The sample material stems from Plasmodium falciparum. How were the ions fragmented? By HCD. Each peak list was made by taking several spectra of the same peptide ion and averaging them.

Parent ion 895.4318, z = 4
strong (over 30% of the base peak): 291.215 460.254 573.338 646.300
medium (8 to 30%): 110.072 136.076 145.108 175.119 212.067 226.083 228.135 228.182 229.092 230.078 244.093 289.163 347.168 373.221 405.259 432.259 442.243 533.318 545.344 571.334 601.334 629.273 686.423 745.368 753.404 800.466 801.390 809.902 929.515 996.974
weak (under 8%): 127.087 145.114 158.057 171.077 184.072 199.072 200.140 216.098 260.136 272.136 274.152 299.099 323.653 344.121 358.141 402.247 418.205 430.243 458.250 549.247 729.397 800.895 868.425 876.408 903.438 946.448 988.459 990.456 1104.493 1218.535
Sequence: [+144.1021]-DSLILNENNNDSLTSADQK[+144.1021]NNNMVPMENR [99%]
Modifications: an iTRAQ 4-plex tag on the N-terminus and an iTRAQ 4-plex tag on K19
Calculated monoisotopic mass: 3577.6981 Da
Cleavages seen: 20 of 28
Stretches of unproven order: N8-L13, S15-D17, Q18-K19
Fragment assignments: 175.119 [y1] | 289.163 [y2] | 418.205 [y3] | 549.247 [y4] | 646.300 [y5] | 323.653 [y5++] | 745.368 [y6] | 876.408 [y7] | 990.456 [y8] | 1104.493 [y9] | 1218.535 [y10] | 809.902 [y12++] | 946.448 [y15++] | 996.974 [y16++] | 260.136 [b1] | 347.168 [b2] | 460.254 [b3] | 573.338 [b4] | 686.423 [b5] | 800.466 [b6] | 929.515 [b7] | 272.136 [y2-NH3] | 629.273 [y5-NH3] | 800.895 [y12-H2O++] | 801.390 [y12-NH3++] | 988.459 [y16-NH3++] | 442.243 [b3-H2O] | 432.259 [a3] | 545.344 [a4] | 200.140 [int LN-CO] | 216.098 [int NE-CO] | 226.083 [int NE-H2O] | 228.135 [int LN] | 229.092 [int NN] | 230.078 [int ND] | 244.093 [int NE] | 344.121 [int NND] | 358.141 [int NEN] | 145.108 [cleaved tag]